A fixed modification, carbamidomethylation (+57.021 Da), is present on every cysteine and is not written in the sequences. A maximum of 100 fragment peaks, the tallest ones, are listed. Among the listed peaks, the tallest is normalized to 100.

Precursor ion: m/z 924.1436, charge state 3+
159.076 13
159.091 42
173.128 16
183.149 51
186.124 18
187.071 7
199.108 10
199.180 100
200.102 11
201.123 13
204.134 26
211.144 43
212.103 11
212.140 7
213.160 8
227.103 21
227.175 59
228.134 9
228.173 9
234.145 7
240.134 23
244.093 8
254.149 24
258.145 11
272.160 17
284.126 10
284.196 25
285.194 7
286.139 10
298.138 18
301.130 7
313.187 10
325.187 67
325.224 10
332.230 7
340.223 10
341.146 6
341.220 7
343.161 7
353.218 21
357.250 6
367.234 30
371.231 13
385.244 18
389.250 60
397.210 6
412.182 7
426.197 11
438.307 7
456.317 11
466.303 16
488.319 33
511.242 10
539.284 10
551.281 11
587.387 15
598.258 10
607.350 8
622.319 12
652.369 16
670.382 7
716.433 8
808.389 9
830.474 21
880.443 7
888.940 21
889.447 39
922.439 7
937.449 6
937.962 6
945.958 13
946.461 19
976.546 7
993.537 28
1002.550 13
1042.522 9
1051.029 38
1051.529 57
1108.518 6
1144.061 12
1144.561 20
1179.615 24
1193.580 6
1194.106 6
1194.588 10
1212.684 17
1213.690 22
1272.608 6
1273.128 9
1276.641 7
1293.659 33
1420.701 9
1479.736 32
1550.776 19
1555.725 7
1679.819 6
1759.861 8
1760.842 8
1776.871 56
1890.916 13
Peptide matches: {"LLGTVGEPINPEAWNWYNEVVGKGK": "firm, 99%"}
Modified residues: none
Molecular formula: C128H192N32O37
Matched intensity: 82%
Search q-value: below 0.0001
Protein match: Acetyl-coenzyme A synthetase (acs, Q5LSF5)
Measured neutral mass: 2769.409 Da
Peaks accounted for: 159.08 -> internal-GT, 159.09 -> imm(W), 173.13 -> internal-TV-CO, 183.15 -> internal-PI-CO, 186.12 -> y2-H2O, 187.07 -> internal-GE, 199.11 -> internal-EP-CO, 199.18 -> a2, 201.12 -> internal-TV, 204.13 -> y2, 211.14 -> internal-PI, 212.10 -> internal-NP, 227.10 -> internal-EP, 227.18 -> b2, 228.13 -> internal-IN, 240.13 -> internal-GTV-H2O, 244.09 -> internal-NE, 254.15 -> internal-LGT-H2O, 258.15 -> internal-GTV, 272.16 -> internal-LGT, 284.13 -> internal-GEP, 284.20 -> b3, 285.19 -> internal-VGK, 286.14 -> internal-VGE, 298.14 -> internal-PEA, 301.13 -> internal-WN, 325.19 -> internal-PIN, 332.23 -> y3, 341.15 -> internal-NPE, 343.16 -> internal-NEV, 357.25 -> a4, 367.23 -> b4-H2O, 371.23 -> internal-LGTV, 385.24 -> b4, 389.25 -> y4, 397.21 -> internal-GEPI, 412.18 -> internal-NPEA, 466.30 -> b5-H2O, 488.32 -> y5, 551.28 -> internal-PINPE, 587.39 -> y6, 598.26 -> internal-PEAWN, 622.32 -> internal-PINPEA, 652.37 -> b7-H2O, 670.38 -> b7, 716.43 -> y7, 830.47 -> y8, 888.94 -> y15++, 889.45 -> y15++ isotope, 937.45 -> y16-NH3++, 945.96 -> y16++, 946.46 -> y16++ isotope, 976.55 -> b10-H2O, 993.54 -> y9, 1042.52 -> y18-NH3++, 1051.03 -> y18++, 1051.53 -> y18++ isotope, 1144.06 -> y20++, 1144.56 -> y20++ isotope, 1179.62 -> y10, 1276.64 -> y11-NH3, 1293.66 -> y11, 1479.74 -> y12, 1550.78 -> y13, 1679.82 -> y14, 1776.87 -> y15, 1890.92 -> y16

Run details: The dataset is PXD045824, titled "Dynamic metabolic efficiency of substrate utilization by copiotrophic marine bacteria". Organisms in this study: Alteromonas macleodii and Ruegeria pomeroyi DSS-3. Recorded for this sample: strain: DSS-3; material: cells; medium: glucose + acetate. The peptides come from proteins digested with trypsin. Mass spectrometer used: Orbitrap Fusion.